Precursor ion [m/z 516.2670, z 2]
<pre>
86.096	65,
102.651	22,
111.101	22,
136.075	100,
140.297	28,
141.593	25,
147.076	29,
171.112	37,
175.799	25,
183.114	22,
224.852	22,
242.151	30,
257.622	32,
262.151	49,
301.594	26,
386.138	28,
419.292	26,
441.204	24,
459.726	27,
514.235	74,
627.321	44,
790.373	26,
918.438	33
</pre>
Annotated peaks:
mz,ion
136.075,immonium Y
514.235,y4
86.096,immonium L/I
262.151,y2
627.321,y5
171.112,b2
918.438,y8
257.622,y4^2+
242.151,b3
459.726,y8^2+
790.373,y6
Best candidate: IGAYIHDSR
Probability: 0.99
Modified residues: none
Molecular formula: C45H70N14O14
Matched intensity: 63%
Precursor neutral mass: 1030.519 Da

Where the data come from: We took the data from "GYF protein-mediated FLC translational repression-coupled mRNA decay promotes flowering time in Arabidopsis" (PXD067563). The origin of the sample is Arabidopsis thaliana. Recorded for this sample: material: seedlings; time: 1 week old; genotype: wild type; treatment: GFP-Trap pull-down; extract: GFP-Trap immunoprecipitate, on-bead digest. Digested with trypsin. The fragmentation method was HCD, and the measurements were made on Orbitrap Eclipse.